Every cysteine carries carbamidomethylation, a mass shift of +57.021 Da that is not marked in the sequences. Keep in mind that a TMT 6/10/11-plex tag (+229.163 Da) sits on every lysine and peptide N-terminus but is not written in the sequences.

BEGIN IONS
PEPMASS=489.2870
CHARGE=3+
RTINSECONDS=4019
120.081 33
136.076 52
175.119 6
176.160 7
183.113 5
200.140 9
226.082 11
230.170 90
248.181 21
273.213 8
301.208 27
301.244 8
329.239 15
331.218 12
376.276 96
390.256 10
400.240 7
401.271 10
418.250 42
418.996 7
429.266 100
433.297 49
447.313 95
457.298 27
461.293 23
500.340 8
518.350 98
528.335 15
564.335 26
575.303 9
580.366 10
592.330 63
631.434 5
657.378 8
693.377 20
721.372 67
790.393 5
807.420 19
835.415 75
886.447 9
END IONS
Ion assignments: Imm-Y = 136.076 | cleaved tag = 230.170 | a1 = 273.213 | b1 = 301.208 | y1 = 376.276 | a2 = 401.271 | b2 = 429.266 | y2 = 447.313 | y3-H2O = 500.340 | y3 = 518.350 | a3 = 564.335 | b3-NH3 = 575.303 | b3 = 592.330 | y4 = 631.434 | a4 = 693.377 | b4 = 721.372 | a5 = 807.420 | b5 = 835.415
Matches:
* AQYENIAAK | 99%
Mods: only the fixed ones
Matched intensity: 72%
Bonds covered: 8 of 8
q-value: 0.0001
Source protein: Peripherin (Prph, P15331)
Protein positions: 274-282
Precursor neutral mass: 1464.839 Da
Order taken from the database: none

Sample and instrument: The material is from Mus musculus. Conditions of this sample: material: spinal cord, Triton X-100 insoluble fraction; extract: 0.5% Triton X-100 insoluble fraction. Cleavage enzyme: trypsin. The data come from Orbitrap Fusion Lumos.